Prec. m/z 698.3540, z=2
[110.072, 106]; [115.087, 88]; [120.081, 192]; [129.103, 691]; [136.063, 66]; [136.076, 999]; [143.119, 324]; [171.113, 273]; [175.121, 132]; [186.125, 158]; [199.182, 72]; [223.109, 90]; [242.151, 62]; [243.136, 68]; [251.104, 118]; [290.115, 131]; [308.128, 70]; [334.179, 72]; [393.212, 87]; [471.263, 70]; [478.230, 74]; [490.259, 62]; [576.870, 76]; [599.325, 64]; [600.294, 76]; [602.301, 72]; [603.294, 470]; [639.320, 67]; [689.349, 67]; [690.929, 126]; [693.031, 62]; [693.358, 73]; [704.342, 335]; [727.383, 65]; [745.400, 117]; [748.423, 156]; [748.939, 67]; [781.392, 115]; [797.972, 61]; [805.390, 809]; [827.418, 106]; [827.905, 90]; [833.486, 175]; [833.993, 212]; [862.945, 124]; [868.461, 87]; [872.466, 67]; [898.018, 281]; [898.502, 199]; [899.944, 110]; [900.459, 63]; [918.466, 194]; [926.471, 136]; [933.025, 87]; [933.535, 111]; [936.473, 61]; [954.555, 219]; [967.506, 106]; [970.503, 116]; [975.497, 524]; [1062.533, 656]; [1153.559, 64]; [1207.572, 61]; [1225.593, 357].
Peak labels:
- 136.076: imm Y
- 143.119: a2
- 171.113: b2
- 175.121: y1
- 223.109: internal-YS-CO
- 251.104: internal-YS
- 290.115: internal-YSG-H2O
- 308.128: internal-YSG
- 334.179: b3
- 478.230: b5
- 603.294: y5
- 689.349: parent-H2O++
- 704.342: y6
- 805.390: y7
- 900.459: y8-H2O
- 975.497: y9
- 1062.533: y10
- 1207.572: y11-H2O
- 1225.593: y11
Top hit: AVYSGLTTPEMAR (confidence 0.99)
Elemental formula: C60H98N16O20S; Precursor mass error: +5.0 ppm; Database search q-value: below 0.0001; Source protein: dTDP-4-dehydrorhamnose reductase (DEACI_0990, A0A8S0XVH4); Residues: 195-207; Observed mass: 1394.693 Da

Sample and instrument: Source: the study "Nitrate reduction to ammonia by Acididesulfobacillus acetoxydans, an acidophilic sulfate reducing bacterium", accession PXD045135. The sample was sourced from Acididesulfobacillus acetoxydans. Experimental condition: strain: DSM 29876; material: cells; medium: anoxic basal medium with glycerol and yeast extract; time: mid-exponential phase; treatment: sulfate as electron acceptor (20 mM sulfate). Digested with trypsin. Acquisition details: instrument Orbitrap Exploris 480, fragmentation HCD.